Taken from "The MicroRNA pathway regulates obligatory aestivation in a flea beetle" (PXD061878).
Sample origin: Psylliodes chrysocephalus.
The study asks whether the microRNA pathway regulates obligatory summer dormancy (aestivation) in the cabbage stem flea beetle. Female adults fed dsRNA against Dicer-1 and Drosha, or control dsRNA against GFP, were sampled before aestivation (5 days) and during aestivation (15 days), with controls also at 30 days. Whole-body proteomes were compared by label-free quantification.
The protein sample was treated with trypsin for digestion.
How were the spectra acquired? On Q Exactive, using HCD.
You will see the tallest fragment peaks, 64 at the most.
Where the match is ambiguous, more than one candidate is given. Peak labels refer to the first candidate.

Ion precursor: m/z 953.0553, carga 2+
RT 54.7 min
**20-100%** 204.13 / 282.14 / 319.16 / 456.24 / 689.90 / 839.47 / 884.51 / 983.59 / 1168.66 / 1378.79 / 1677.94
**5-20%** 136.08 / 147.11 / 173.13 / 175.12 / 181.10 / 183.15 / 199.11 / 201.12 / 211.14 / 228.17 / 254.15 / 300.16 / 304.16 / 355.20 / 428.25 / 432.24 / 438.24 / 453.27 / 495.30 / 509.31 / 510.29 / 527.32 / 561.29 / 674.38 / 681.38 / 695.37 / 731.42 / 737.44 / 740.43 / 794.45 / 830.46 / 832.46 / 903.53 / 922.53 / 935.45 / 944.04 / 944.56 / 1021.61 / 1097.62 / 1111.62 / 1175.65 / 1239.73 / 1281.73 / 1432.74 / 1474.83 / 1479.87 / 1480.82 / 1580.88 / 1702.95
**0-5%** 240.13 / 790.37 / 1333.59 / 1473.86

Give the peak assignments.
147.11 = y1; 204.13 = y2; 319.16 = y3; 432.24 = y4; 561.29 = y5; 674.38 = y6; 884.51 = y8; 983.59 = y9; 1111.62 = y10; 1168.66 = y11; 1281.73 = y12; 1378.79 = y13; 689.90 = y13++; 740.43 = y14++; 1580.88 = y15; 1677.94 = y16; 839.47 = y16++; 903.53 = y17++; 228.17 = b2; 527.32 = b5; 922.53 = b9; 1021.61 = b10; 1473.86 = b14; 737.44 = b14++; 681.38 = y13-NH3++; 731.42 = y14-H2O++; 830.46 = y16-H2O++; 211.14 = b2-NH3; 509.31 = b5-H2O; 510.29 = b5-NH3; 944.04 = precursor-H2O++; 181.10 = int(PT-H2O); 199.11 = int(PT); 282.14 = int(PTT-H2O); 300.16 = int(PTT); 428.25 = int(KPTT); 453.27 = int(PILE)

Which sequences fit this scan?
VKPTTPLGQVPILEIDGK
Assignment confidence: almost certain, 99%

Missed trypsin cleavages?
Count: 0.

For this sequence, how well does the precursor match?
Referenced to the computed m/z of 953.0564, the error is -1.2 ppm.

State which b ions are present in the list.
b2, b5, b9, b10 and b14.

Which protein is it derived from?
glutathione transferase (PSYICH_LOCUS2702, A0A9P0CK29), residues 43 to 60.